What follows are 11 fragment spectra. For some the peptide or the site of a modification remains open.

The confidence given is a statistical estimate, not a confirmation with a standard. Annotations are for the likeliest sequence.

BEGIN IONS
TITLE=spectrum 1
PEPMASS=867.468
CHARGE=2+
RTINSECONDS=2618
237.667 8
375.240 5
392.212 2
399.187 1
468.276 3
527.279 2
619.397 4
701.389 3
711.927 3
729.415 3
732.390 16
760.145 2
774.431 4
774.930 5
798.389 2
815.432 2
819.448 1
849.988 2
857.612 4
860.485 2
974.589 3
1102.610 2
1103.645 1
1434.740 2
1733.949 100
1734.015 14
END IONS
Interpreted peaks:
- 375.240: y3
- 527.279: b6-H2O
- 732.390: y6
- 774.431: y14 2+
- 774.930: y14 2+ isotope
- 815.432: y15-NH3 2+
- 860.485: y7
- 1102.610: y9
- 1434.740: y13
Candidate peptides:
#1 SVLSSASELKLEDISR, 90%

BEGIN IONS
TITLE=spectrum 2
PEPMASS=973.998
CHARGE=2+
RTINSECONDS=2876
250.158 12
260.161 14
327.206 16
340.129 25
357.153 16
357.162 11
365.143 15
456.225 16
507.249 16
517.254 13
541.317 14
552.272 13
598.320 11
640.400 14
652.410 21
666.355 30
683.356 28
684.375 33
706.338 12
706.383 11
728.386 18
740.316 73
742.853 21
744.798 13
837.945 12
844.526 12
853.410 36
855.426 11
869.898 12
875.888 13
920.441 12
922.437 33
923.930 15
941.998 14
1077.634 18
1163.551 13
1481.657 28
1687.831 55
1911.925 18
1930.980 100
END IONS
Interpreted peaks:
- 327.206: internal NVL
- 340.129: b3-NH3
- 357.153: b3
- 456.225: b4
- 552.272: b5-NH3
- 683.356: b6
- 740.316: y6
- 853.410: y7
Candidate peptides:
#1 NQNVLNGQLLLGNC(+57.02)YAR, 90%

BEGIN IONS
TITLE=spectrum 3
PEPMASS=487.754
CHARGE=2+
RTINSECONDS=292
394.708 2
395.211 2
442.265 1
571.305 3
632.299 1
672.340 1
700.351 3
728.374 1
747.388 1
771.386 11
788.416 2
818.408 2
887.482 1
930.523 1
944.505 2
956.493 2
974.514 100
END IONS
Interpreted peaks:
- 394.708: y7 2+
- 571.305: y5-NH3
- 672.340: b6
- 700.351: y6-NH3
- 771.386: y7-NH3
- 788.416: y7
- 887.482: y8
Candidate peptides:
#1 SVAEERAGR, 90%

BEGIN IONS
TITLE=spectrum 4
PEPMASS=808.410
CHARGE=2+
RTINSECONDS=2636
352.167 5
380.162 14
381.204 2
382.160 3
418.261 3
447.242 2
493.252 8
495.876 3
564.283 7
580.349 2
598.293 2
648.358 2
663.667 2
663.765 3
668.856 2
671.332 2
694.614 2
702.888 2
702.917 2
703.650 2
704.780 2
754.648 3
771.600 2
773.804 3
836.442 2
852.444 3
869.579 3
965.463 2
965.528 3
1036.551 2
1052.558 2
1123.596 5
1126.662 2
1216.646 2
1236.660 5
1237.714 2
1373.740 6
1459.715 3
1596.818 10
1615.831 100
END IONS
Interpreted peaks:
- 352.167: a3
- 380.162: b3
- 447.242: b8-H2O 2+
- 493.252: b4
- 564.283: b5
- 852.444: y7
- 965.528: y8
- 1052.558: y9
- 1123.596: y10
- 1236.660: y11
- 1373.740: y12
- 1615.831: parent
Candidate peptides:
#1 (+42.01)-AEHLASIFGTEKDR, 90%

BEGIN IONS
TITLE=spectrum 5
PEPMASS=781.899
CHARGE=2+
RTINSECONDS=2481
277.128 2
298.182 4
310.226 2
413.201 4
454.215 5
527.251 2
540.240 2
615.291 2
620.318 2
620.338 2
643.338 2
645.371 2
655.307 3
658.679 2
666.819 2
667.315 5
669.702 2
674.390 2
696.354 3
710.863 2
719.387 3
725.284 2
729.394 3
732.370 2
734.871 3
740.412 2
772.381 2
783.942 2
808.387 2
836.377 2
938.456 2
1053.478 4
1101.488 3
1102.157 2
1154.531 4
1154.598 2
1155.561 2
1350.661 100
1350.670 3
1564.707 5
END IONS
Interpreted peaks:
- 298.182: internal PVT
- 454.215: y3
- 527.251: y8 2+
- 666.819: y11-H2O 2+
- 667.315: y11-NH3 2+
- 696.354: y5
- 732.370: y12 2+
- 938.456: y7
- 1053.478: y8
- 1154.531: y9
- 1350.661: y11
Candidate peptides:
#1 VLPVTDNQLEFC(+57.02)K, 99%

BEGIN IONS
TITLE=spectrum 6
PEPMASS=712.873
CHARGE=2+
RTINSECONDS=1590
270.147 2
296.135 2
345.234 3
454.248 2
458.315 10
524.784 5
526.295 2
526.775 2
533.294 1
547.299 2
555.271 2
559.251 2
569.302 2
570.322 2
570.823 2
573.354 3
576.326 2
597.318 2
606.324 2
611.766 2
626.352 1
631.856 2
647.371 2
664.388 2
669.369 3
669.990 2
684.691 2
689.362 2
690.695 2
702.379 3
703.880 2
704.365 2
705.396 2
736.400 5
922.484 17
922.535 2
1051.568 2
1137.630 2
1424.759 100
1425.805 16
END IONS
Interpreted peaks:
- 270.147: b3-H2O
- 458.315: y4
- 569.302: y10 2+
- 669.369: y12 2+
- 703.880: parent-H2O 2+
- 704.365: parent-NH3 2+
- 736.400: y6
Candidate peptides:
#1 SSISKGEYDLAVR, 90%

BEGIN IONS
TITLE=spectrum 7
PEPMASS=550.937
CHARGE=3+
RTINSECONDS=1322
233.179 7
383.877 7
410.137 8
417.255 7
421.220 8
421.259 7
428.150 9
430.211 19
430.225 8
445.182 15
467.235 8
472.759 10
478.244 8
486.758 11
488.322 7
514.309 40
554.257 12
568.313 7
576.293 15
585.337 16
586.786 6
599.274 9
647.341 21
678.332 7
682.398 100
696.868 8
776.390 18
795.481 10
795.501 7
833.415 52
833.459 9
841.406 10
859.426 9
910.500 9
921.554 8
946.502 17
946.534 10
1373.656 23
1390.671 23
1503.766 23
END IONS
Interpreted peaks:
- 576.293: b5
- 647.341: y6
- 776.390: y7
- 833.415: y8
- 946.502: y9
- 1390.671: y13
- 1503.766: y14
Candidate peptides:
#1 FINNSELGEGEDKAK, 90%

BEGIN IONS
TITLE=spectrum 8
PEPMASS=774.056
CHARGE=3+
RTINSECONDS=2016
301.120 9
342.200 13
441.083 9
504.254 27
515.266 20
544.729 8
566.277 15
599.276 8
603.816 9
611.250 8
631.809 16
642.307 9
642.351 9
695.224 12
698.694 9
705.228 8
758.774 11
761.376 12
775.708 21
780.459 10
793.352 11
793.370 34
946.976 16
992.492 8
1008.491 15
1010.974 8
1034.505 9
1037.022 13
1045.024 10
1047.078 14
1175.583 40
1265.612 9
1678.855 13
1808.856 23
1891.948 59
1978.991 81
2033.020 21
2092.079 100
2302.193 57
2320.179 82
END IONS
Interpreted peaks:
- 342.200: b3
- 504.254: y9 2+
- 515.266: y5
- 631.809: y12 2+
- 642.351: b6
- 780.459: b7-H2O
- 793.352: y7
- 1175.583: y11
- 1678.855: y15
- 1891.948: y17
- 1978.991: y18
- 2092.079: y19
- 2320.179: parent
Candidate peptides:
#1 EVISNVRPYSPATIDYGSHSK, 90%

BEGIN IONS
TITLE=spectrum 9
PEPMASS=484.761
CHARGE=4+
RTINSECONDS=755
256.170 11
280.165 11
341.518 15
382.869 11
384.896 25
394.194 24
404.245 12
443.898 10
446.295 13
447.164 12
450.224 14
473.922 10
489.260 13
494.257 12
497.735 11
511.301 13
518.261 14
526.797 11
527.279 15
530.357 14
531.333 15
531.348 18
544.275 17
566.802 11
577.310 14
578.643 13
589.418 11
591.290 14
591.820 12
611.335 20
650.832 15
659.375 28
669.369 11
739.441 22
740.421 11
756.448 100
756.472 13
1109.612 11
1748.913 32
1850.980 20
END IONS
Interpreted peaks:
- 489.260: internal RFQG
- 518.261: b9-NH3 2+
- 566.802: y9-NH3 2+
- 659.375: b6
- 756.448: y6
- 1748.913: y14-NH3
Candidate peptides:
#1 AVRFQGQQHQPEQVRK, 60%

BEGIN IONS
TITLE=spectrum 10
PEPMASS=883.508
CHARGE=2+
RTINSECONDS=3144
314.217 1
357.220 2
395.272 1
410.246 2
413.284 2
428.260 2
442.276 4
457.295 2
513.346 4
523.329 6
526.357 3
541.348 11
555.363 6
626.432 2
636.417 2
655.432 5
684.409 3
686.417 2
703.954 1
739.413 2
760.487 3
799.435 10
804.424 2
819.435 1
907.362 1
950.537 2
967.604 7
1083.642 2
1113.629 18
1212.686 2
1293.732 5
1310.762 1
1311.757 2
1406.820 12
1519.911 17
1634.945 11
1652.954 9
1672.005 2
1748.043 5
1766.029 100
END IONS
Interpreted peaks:
- 357.220: b3
- 442.276: internal KDVV
- 555.363: b5
- 684.409: b6
- 799.435: b7
- 967.604: y8
- 1293.732: b11
- 1310.762: y11
- 1311.757: y11 isotope
- 1406.820: b12
- 1519.911: b13
- 1634.945: b14
- 1652.954: y14
- 1766.029: parent
Candidate peptides:
#1 IKDVVEDPQRLLLDI, 90%

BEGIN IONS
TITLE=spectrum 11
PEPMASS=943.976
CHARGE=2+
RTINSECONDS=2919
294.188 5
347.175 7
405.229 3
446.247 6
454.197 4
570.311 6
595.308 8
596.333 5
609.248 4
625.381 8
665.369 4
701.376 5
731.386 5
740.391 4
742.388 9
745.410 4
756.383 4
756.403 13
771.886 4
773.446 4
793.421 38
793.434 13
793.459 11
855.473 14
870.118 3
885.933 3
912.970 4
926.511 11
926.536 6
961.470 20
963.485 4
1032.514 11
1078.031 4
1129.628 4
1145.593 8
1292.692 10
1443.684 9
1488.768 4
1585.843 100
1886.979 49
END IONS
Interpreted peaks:
- 294.188: internal PPV
- 625.381: internal PPVFLA
- 742.388: b7
- 793.421: y15 2+
- 855.473: b8
- 926.511: b9
- 961.470: y9
- 1032.514: y10
- 1145.593: y11
- 1585.843: y15
- 1886.979: parent
Candidate peptides:
#1 ATEPPVFLAPSSISEDAR, 90%

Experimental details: Organism of origin: Arabidopsis thaliana. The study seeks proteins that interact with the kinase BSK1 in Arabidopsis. Experimental condition: material: seedlings; time: 10 days; extract: anti-GFP immunoprecipitation. The proteins were cleaved with trypsin. The instrument was timsTOF Pro, and the fragmentation method was CID.